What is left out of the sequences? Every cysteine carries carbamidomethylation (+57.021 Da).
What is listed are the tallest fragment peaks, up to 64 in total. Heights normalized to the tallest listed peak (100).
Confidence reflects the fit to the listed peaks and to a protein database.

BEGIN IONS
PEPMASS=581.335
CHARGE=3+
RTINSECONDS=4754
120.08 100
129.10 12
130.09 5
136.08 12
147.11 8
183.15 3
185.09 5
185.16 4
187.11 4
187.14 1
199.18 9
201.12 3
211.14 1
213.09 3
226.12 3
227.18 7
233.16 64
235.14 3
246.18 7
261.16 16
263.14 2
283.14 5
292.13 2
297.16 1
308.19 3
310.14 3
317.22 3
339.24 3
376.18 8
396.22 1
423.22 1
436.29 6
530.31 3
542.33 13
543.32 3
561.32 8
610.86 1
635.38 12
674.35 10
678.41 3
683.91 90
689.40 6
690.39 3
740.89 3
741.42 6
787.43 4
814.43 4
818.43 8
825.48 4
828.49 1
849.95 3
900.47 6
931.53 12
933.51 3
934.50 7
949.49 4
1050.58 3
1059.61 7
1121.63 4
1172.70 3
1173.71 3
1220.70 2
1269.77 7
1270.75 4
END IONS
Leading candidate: FLDPPLKLEFPQAVK, 99%
Chemical formula: C85H132N18O21; Bond coverage: 12 of 14; Organism: Nasonia vitripennis; Order not shown by the fragments: F1-L2, P11-Q12
Peak annotations: imm(F) 120.08 | y1-H2O 129.10 | y1-NH3 130.09 | y1 147.11 | int(PL-CO) 183.15 | int(DP-CO) 185.09 | int(PL) 211.14 | int(DP) 213.09 | int(PQ) 226.12 | a2 233.16 | y2 246.18 | b2 261.16 | int(PQA) 297.16 | int(PPL) 308.19 | int(DPP) 310.14 | y3 317.22 | int(PLK) 339.24 | b3 376.18 | int(PQAV) 396.22 | int(PPLK) 436.29 | y9^2 530.31 | y5 542.33 | y11^2 635.38 | int(PPLKLE) 678.41 | y12^2 683.91 | y6 689.40 | y13^2 741.42 | y7 818.43 | y8 931.53 | y9 1059.61 | y10 1172.70 | y10 13C 1173.71 | y11 1269.77

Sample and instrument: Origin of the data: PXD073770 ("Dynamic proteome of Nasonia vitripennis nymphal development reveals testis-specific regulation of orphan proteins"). The specimen is from Nasonia vitripennis. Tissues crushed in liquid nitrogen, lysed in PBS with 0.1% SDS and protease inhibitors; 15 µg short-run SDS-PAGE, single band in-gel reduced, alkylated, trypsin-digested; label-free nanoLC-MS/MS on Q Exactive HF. Enzymatic digestion was performed using trypsin. Spectrometer: Q Exactive HF.